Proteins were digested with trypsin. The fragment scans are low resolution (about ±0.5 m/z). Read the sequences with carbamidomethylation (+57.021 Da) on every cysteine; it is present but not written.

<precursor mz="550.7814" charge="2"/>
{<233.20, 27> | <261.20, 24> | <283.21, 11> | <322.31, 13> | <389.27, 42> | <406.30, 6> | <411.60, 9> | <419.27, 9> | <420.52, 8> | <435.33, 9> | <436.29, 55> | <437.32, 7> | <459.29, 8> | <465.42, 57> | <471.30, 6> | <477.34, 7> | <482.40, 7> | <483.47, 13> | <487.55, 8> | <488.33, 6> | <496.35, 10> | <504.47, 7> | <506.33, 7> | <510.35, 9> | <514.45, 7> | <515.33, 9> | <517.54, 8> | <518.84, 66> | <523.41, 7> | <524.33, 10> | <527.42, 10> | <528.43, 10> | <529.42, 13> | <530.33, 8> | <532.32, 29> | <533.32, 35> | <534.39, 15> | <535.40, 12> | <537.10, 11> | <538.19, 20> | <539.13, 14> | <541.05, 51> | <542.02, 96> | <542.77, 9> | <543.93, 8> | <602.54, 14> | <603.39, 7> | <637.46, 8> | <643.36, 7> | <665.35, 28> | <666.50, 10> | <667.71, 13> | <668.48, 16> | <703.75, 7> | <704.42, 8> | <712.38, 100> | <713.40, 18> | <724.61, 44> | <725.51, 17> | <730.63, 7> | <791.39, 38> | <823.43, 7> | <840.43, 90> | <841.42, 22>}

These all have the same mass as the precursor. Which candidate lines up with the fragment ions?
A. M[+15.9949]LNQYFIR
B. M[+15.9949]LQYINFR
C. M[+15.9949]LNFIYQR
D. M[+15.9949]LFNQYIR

(B)
Matching b and y ions: 6 for A, 9 for B, 4 for C and 4 for D.

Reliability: confident, 99%
Annotated peaks:
ion	m/z
y2+	322.31
y3+	436.29
y5+	712.38
y6+	840.43
y7++	477.34
b2+	261.20
b3+	389.27
b5+	665.35
y3-NH3+	419.27
y4-NH3+	532.32
y6-NH3+	823.43
a2+	233.20
a4+	524.33
a5+	637.46
p-H2O++	542.02
y3+ M+1	437.32
b5+ M+1	666.50
y5+ M+1	713.40
y6+ M+1	841.42